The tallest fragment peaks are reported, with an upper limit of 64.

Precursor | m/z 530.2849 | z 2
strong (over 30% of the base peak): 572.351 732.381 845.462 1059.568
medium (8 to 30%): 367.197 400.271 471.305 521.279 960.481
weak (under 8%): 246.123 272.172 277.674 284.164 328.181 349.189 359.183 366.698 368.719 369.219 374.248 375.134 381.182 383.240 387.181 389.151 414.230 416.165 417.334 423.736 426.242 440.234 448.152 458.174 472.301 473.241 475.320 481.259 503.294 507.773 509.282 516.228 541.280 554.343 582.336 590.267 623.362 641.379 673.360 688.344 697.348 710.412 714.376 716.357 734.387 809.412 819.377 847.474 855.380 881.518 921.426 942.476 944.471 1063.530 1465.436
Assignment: VDIC[+57.0215]TAKPR
Posterior probability: 99%
Modifications: carbamidomethylation on C4 | Molecular formula: C44H78N14O14S | Precursor mass error: +0.9 ppm | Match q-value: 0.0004
Ion assignments:
| m/z | ion |
|---|---|
| 272.172 | y2 |
| 277.674 | y5-H2O++ |
| 328.181 | b3 |
| 366.698 | y6++ |
| 383.240 | y3-NH3 |
| 389.151 | internal DIC[+57.0215] |
| 400.271 | y3 |
| 414.230 | y7-H2O++ |
| 471.305 | y4 |
| 521.279 | prec-H2O++ |
| 554.343 | y5-H2O |
| 572.351 | y5 |
| 714.376 | y6-H2O |
| 732.381 | y6 |
| 845.462 | y7 |
| 942.476 | y8-H2O |
| 960.481 | y8 |
| 1059.568 | prec |

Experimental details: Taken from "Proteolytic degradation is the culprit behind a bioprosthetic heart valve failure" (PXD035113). This sample is of Homo sapiens origin. The study asks which factors drive structural valve deterioration of bioprosthetic heart valves fixed with ethylene glycol diglycidyl ether (EGDE) instead of glutaraldehyde. Proteomes of EGDE-treated bioprosthetic valves explanted because of structural valve deterioration were compared with native aortic valves excised for calcific aortic valve disease. The peptides come from proteins digested with trypsin. Instrument of acquisition: maXis.